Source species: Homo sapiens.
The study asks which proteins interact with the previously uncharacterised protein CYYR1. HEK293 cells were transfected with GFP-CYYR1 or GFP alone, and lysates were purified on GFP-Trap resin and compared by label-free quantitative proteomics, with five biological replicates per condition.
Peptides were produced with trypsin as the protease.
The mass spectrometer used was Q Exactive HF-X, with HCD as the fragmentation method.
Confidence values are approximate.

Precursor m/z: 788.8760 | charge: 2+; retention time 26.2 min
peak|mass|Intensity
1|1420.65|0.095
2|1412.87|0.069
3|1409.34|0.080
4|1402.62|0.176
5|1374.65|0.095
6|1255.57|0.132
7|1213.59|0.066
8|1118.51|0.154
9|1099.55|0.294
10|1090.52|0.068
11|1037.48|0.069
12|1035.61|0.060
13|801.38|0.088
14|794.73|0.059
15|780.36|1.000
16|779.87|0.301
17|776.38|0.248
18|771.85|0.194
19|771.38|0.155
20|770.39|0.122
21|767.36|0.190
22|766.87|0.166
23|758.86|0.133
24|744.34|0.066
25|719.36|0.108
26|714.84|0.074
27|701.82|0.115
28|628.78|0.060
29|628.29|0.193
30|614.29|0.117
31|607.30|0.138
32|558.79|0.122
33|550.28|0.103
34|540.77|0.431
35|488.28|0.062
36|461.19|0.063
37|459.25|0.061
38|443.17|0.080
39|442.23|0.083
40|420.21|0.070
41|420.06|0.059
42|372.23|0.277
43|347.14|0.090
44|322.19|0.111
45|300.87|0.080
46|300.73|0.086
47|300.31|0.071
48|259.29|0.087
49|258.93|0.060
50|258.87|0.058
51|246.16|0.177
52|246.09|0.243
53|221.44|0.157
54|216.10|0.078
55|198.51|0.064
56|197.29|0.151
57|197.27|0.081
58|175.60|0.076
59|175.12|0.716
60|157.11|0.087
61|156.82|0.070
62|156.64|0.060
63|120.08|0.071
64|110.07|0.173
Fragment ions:
m/z 175.12: y1
m/z 322.19: y2
m/z 459.25: y3
m/z 719.36: y5
m/z 776.38: y6
m/z 558.79: y9++
m/z 246.09: b2
m/z 347.14: b3
m/z 461.19: b4
m/z 801.38: b7
m/z 1118.51: b10
m/z 1255.57: b11
m/z 628.29: b11++
m/z 1402.62: b12
m/z 701.82: b12++
m/z 157.11: y1-H2O
m/z 442.23: y3-NH3
m/z 1099.55: y9-NH3
m/z 550.28: y9-NH3++
m/z 1213.59: y10-NH3
m/z 607.30: y10-NH3++
m/z 714.84: y12-NH3++
m/z 443.17: b4-H2O
m/z 1090.52: a10
m/z 779.87: p-H2O++
m/z 780.36: p-NH3++
m/z 216.10: NT internal
m/z 110.07: imm(H)
m/z 120.08: imm(F)
Proposed peptide: MNTNPSRGPYHFR (confidence 0.99)
Elemental formula: C68H101N23O19S
Theoretical neutral mass: 1575.7365 Da
Error: +0.6 ppm
Share of listed intensity explained: 57%
Bonds covered: 8 of 12
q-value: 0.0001
Order taken from the database: M1-N2, P5-R7, P9-Y10